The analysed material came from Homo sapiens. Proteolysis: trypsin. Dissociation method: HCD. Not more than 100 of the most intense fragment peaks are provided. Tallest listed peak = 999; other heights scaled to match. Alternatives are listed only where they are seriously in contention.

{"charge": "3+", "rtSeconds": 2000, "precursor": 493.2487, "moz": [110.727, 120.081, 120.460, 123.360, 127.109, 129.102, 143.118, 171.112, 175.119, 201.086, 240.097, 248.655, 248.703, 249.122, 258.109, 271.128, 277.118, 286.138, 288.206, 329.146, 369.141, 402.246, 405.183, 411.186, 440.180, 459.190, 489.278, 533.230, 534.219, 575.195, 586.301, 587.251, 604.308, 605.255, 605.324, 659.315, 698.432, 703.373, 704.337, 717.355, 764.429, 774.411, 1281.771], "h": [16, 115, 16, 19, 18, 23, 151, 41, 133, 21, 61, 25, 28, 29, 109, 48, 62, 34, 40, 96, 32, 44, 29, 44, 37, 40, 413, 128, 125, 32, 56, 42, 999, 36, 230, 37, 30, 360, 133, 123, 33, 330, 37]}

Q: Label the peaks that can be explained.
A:
ion	m/z
imm. F	120.081
AV-CO internal	143.118
AV internal	171.112
y1	175.119
EA internal	201.086
EQ-H2O internal	240.097
a2	249.122
EQ internal	258.109
b2	277.118
AVD internal	286.138
y2	288.206
QEA internal	329.146
y3	402.246
b3	405.183
y4	489.278
b4	534.219
y5-H2O	586.301
b5-H2O	587.251
y5	604.308
b5	605.255
y6	703.373
b6	704.337
y7	774.411

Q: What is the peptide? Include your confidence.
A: FEQEAVAVDSNLR
Confidence: very strong

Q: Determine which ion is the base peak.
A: The signal at m/z 604.308 is annotated y5: the last 5 residues (DSNLR), charge 1+.

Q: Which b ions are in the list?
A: b2, b3, b4, b5 and b6.

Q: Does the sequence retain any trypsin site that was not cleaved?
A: No missed sites.

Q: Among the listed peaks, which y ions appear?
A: y1, y2, y3, y4, y5, y6 and y7.